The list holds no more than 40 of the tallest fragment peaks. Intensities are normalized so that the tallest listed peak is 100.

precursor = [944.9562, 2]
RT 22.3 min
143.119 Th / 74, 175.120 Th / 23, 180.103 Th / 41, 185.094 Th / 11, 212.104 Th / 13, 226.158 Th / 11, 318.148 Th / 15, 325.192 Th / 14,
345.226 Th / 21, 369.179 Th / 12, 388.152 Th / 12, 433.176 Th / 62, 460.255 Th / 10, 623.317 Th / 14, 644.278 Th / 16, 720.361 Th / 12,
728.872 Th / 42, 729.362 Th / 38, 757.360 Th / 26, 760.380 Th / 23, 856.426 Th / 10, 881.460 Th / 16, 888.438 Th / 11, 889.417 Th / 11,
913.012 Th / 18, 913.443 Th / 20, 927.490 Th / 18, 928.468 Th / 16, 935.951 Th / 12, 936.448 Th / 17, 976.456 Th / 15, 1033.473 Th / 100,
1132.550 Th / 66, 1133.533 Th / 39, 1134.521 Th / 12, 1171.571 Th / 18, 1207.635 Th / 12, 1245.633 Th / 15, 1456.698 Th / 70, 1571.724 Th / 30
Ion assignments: a1 at 143.119, y1 at 175.120, internal PN at 212.104, b2 at 318.148, y3 at 345.226, b3-CH4SO at 369.179, b3 at 433.176, y4 at 460.255, y5 at 623.317, b5 at 644.278, y13-NH3++ at 720.361, y13++ at 728.872, a6 at 729.362, b6 at 757.360, y6 at 760.380, b7 at 856.426, y7 at 889.417, b8 at 913.443, p-H2O++ at 935.951, p-NH3++ at 936.448, y8 at 976.456, y9 at 1033.473, y10 at 1132.550, y11 at 1245.633, y13 at 1456.698, y14 at 1571.724
Putative peptide: (+57.02)-IM(+15.99)DPNIVGSEHYDVAR (prob. 90%)
Elemental formula: C80H125N23O28S
Share of listed intensity explained: 76%
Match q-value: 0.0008
From protein: ATP synthase F(1) complex subunit beta, mitochondrial (ATP5F1B, P06576)
Position in protein: 407-422
Order taken from the database: I1-M2, P4-N5, V14-A15

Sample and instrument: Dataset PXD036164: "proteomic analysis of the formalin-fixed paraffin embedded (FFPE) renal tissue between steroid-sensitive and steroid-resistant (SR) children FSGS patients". The material is from Homo sapiens. The sample: material: kidney biopsy, formalin-fixed paraffin-embedded; clinical group: focal segmental glomerulosclerosis (children). The digestion used trypsin. Recorded with HCD fragmentation (instrument: Q Exactive HF).